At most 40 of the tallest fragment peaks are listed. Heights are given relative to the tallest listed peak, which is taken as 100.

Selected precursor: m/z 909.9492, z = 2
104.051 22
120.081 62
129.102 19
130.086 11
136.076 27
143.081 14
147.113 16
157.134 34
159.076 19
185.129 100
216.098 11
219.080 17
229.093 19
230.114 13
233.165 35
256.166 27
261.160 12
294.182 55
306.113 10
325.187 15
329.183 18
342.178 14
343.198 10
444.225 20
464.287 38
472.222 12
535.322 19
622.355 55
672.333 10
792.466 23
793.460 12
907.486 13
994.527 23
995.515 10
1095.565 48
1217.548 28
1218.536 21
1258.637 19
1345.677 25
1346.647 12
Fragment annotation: y1 +K = 147.113; y2 +F = 294.182; y4 +GI = 464.287; y5 +A = 535.322; y6 +S = 622.355; y8 +GI = 792.466; y9 +D = 907.486; y10 +S = 994.527; y11 +T = 1095.565; y12 +Y = 1258.637; y13 +S = 1345.677; b2 +LA = 185.129; b3 +A = 256.166; b4 +S = 343.198; y1-H2O = 129.102; y1-NH3 = 130.086; b4-H2O = 325.187; a2 = 157.134; int(AA) = 143.081; int(AS) = 159.076; int(SAG) = 216.098; int(SM) = 219.080; int(AAS) = 230.114; int(IF-CO) = 233.165; int(IF) = 261.160; int(SMS) = 306.113; int(GISA) = 329.183; imm. M = 104.051; imm. F = 120.081; imm. Y = 136.076
Likeliest peptide: LAASMSYTSDGISAGIFK, 99%
Modifications: none
Calculated mass: 1817.8870 Da
Share of listed intensity explained: 84%
Protein match: M18 family aminopeptidase (TPE_0818, S6A870)
Measured neutral mass: 1817.884 Da
Order not fixed by the main ion series: L1-A2, G11-I12, G15-I16

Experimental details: Digestion was done with trypsin. Acquired on Q Exactive.